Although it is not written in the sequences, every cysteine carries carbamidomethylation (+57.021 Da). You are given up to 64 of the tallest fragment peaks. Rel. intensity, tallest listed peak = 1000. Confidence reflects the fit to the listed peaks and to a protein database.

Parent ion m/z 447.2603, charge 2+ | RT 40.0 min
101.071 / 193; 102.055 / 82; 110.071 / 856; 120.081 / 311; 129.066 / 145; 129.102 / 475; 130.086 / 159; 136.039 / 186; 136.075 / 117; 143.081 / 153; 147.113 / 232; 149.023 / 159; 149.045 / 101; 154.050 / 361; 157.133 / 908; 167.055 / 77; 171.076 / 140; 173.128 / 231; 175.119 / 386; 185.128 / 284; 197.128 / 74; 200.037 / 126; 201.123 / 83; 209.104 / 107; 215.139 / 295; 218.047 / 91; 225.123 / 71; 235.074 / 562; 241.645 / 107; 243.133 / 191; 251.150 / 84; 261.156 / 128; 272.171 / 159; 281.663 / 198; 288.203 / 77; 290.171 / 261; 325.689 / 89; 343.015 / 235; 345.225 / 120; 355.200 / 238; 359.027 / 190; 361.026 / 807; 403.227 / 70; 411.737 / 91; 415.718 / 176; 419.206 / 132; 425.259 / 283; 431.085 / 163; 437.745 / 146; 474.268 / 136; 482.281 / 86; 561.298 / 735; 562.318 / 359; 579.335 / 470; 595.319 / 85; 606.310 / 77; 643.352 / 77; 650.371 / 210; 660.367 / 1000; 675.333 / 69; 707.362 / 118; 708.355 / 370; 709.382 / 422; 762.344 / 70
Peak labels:
ion	m/z
immonium H	110.071
immonium F	120.081
a2	157.133
y1	175.119
b2	185.128
y4^2+	281.663
y2	288.203
y5^2+	355.200
y6-NH3^2+	403.227
y6^2+	411.737
y3	425.259
y4	562.318
b5	606.310
y5	709.382
ID: ALFHHIR
ID confidence: 99%
Close rivals: nothing close
Modifications: none
Elemental formula: C42H64N14O8
Monoisotopic mass: 892.5032 Da
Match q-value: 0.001
Neutral mass: 892.506 Da
Residues whose order the peaks leave open: none

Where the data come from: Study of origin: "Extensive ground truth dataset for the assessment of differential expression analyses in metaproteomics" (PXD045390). The protease here was trypsin. Fragmentation by HCD; spectra measured on Orbitrap Exploris 480.